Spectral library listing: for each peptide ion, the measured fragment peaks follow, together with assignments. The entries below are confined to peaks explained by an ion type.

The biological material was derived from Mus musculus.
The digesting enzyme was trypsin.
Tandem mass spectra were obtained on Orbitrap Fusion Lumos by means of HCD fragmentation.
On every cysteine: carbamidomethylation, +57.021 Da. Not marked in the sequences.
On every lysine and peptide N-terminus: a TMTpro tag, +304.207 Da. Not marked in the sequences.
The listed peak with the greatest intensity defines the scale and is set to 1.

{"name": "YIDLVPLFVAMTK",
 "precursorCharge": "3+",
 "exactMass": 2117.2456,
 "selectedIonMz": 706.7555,
 "MZ": [908.542,853.516,809.477,754.447,696.392,683.408,552.369,451.321,358.214,305.215,136.076,120.081],
 "y": [1.00,0.17,0.46,0.22,0.31,0.18,0.33,0.46,0.21,0.33,0.19,0.50],
 "label": ["b5","y5","b4","y4","b3","y3","y2","y1","internal PLF","cleaved tag","imm Y","imm F"]}
Match confidence: secure

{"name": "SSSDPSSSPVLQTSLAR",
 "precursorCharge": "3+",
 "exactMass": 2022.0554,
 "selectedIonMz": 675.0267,
 "MZ": [1245.680,1158.649,1071.613,1039.491,1021.477,984.585,952.455,934.444,887.532,865.423,847.409,788.463,681.338,663.325,658.357,657.370,566.312,548.300,547.321,492.795,479.278,446.271,392.246,310.213,305.215,284.161,246.156,197.128,185.092,175.119,169.133,167.081,157.097],
 "y": [0.04,0.06,0.08,0.05,0.08,0.47,0.02,0.04,0.11,0.06,0.05,0.30,1.00,0.07,0.04,0.02,0.06,0.02,0.15,0.05,0.04,0.06,0.05,0.03,0.05,0.02,0.03,0.11,0.06,0.08,0.16,0.06,0.06],
 "label": ["y12","y11","y10","b8","b8-H2O","y9","b7","b7-H2O","y8","b6","b6-H2O","y7","b4","b4-H2O","y6-NH3","y6-H2O","b3","b3-H2O","y5","y9++","b2","y4","b1","internal PVL","cleaved tag","internal SPV","y2","internal PV","internal PS","y1","internal PV-CO","internal PS-H2O","internal PS-CO"]}
Match confidence: secure

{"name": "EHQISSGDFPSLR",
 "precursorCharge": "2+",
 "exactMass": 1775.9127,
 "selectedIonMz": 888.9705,
 "MZ": [1343.674,1206.612,1158.583,1078.557,965.471,878.437,812.457,699.375,671.384,619.357,602.333,579.790,571.320,543.319,472.291,455.263,434.258,406.264,305.215,175.119,110.071],
 "y": [0.20,0.12,0.20,0.13,0.17,0.06,0.08,0.14,0.09,1.00,0.07,0.07,0.18,0.06,0.14,0.10,0.34,0.09,0.06,0.20,0.06],
 "label": ["y12","y11","b8","y10","y9","y8","b4","b3","a3","y5","y5-NH3","b8++","b2","a2","y4","y4-NH3","b1","a1","cleaved tag","y1","imm H"]}
Match confidence: probable

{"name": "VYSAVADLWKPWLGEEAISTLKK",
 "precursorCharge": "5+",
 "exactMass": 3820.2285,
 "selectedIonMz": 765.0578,
 "MZ": [1123.629,1010.541,871.512,842.509,824.489,725.417,712.332,684.961,654.384,649.436,636.369,592.897,549.382,498.858,451.320,442.317,404.284,305.214,159.092,136.076],
 "y": [0.19,0.64,0.64,0.24,0.27,0.94,0.14,0.16,0.26,0.24,0.20,0.41,0.16,0.31,1.00,0.16,0.34,0.74,0.45,0.17],
 "label": ["b8","b7","b10++","y10++","b5","b4","internal PWLGEE","y7++","b3","y6++","b3-H2O","y5++","y4++","y3++","y1","y2++","b1","cleaved tag","imm W","imm Y"]}
Match confidence: secure